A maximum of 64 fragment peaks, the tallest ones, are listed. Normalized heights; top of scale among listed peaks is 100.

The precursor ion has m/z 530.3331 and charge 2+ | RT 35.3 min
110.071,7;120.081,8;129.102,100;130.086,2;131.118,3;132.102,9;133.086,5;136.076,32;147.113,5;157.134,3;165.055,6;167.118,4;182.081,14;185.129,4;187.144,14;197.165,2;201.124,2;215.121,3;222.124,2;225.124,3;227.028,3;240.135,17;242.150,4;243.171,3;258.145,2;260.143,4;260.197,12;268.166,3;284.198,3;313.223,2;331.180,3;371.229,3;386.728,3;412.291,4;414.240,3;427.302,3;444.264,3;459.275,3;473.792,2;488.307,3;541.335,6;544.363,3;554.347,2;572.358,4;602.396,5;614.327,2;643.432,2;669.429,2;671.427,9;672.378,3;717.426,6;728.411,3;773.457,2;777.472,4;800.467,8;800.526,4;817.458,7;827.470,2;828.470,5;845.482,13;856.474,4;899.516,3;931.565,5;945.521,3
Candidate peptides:
  KMKAIVEKL [99%]
Modified residues: none | Monoisotopic mass: 1058.6522 Da | Bond coverage: 7 of 8 | Species: Homo sapiens | Residues whose order the peaks leave open: K3-A4
Marked peaks:
- 132.102: y1
- 260.197: y2
- 488.307: y4
- 800.526: y7
- 931.565: y8
- 260.143: b2
- 459.275: b4
- 572.358: b5
- 671.427: b6
- 800.467: b7
- 243.171: y2-17
- 371.229: y3-18
- 554.347: b5-18
- 544.363: a5
- 643.432: a6

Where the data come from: Source species: Homo sapiens. Recorded for this sample: material: lung tumor tissue; clinical group: non-small cell lung carcinoma; extract: MHC class I immunoprecipitation (W6/32), eluted peptides. Protease digestion: not performed. Spectra from orbitrap.